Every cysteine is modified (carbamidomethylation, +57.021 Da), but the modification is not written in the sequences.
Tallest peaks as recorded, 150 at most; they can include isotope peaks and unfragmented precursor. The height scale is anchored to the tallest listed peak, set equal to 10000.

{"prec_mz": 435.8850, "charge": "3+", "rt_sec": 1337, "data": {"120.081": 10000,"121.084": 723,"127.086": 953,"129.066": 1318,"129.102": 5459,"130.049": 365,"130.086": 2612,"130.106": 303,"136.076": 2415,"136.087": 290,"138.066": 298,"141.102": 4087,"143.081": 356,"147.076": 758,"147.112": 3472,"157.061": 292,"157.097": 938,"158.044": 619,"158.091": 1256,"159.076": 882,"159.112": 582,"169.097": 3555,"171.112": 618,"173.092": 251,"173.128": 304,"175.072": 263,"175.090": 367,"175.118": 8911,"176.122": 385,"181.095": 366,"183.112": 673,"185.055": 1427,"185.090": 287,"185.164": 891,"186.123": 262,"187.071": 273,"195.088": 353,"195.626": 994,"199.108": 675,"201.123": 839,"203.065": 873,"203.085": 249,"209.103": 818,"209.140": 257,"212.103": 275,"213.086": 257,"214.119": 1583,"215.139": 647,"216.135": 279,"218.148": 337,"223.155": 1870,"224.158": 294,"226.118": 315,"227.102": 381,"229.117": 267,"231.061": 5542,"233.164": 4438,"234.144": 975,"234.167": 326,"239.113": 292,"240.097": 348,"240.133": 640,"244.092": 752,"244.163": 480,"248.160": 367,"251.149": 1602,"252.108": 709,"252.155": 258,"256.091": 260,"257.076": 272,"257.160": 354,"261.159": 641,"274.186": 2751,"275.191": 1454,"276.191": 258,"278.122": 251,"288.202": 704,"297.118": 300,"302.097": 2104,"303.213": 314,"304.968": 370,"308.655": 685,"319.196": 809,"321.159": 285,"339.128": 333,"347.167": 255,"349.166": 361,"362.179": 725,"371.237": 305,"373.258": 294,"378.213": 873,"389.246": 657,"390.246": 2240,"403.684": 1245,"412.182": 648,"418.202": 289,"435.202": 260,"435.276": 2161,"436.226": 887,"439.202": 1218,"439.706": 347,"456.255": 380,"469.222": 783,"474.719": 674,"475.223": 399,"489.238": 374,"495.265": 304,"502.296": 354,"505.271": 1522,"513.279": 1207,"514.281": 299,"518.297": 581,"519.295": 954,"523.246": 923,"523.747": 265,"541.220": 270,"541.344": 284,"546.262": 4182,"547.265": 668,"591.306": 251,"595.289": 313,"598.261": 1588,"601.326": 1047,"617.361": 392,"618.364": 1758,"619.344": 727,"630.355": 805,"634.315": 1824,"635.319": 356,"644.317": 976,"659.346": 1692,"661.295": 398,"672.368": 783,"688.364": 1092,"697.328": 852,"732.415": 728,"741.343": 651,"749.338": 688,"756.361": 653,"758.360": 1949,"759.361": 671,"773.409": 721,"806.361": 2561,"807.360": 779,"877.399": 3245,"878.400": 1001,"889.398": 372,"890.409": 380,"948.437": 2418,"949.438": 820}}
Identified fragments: 175.12 [y1], 303.21 [y2], 390.25 [y3], 195.63 [y3^2], 505.27 [y4], 634.32 [y5], 749.34 [y6], 806.36 [y7], 403.68 [y7^2], 877.40 [y8], 439.20 [y8^2], 948.44 [y9], 474.72 [y9^2], 523.25 [y10^2], 349.17 [y10^3], 261.16 [b2], 158.09 [y1-NH3], 308.66 [y5-H2O^2], 233.16 [a2], 240.13 [int. PAA], 244.09 [int. AGD], 302.10 [int. GDE], 412.18 [int. PAAGD], 541.22 [int. PAAGDE], 120.08 [imm(F)], 121.08 [imm(F)+i], 176.12 [y1+i], 234.17 [a2+i], 439.71 [y8^2+i], 475.22 [y9^2+i], 523.75 [y10^2+i], 635.32 [y5+i], 807.36 [y7+i], 878.40 [y8+i], 949.44 [y9+i]
Peptide call: FLPAAGDEN(deam)SKR
Conf.: very high
Modifications: deamidation on N9; Formula: C56H88N16O20; Calculated monoisotopic mass: 1304.6361 Da; Intensity explained: 36%; Bond coverage: 10 of 11; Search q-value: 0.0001; From protein: 28S rRNA (cytosine-C(5))-methyltransferase (Nop2, Q922K7); Location: 32-43; Residues the ladder does not order: F1-L2

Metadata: Organism(s): Mus musculus. Lysis in urea/thiourea/SDS buffer, DTT reduction, IAM alkylation, trypsin digestion; high-pH reversed-phase fractionation into five fractions; Ultimate 3000 nanoLC with Q Exactive HF data-dependent MS/MS. Recorded for this sample: material: male germ cells; fraction: fraction 1. Proteins were proteolysed with trypsin. Run on Q Exactive HF, fragmented with HCD.